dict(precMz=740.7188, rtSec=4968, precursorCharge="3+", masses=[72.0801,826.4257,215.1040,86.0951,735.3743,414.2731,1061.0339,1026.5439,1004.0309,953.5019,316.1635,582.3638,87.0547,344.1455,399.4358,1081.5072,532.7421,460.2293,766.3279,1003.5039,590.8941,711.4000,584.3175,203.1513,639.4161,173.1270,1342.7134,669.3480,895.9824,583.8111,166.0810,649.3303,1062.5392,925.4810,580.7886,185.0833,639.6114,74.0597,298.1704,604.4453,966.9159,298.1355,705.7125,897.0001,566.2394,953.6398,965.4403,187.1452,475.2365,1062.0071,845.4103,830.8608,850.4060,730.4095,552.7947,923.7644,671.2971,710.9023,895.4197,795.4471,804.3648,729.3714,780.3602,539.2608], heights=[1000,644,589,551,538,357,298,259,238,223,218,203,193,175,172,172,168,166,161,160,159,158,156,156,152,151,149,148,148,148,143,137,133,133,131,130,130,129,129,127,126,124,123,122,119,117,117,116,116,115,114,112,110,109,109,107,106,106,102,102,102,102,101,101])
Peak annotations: no ion series assigned
Putative peptide: unassigned

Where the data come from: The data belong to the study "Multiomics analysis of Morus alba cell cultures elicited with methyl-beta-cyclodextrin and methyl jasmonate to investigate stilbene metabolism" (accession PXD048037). The sample was taken from Morus alba. Enzymatic digestion was performed using trypsin. Mass spectrometer 6550 iFunnel Q-TOF LC/MS, fragmentation CID.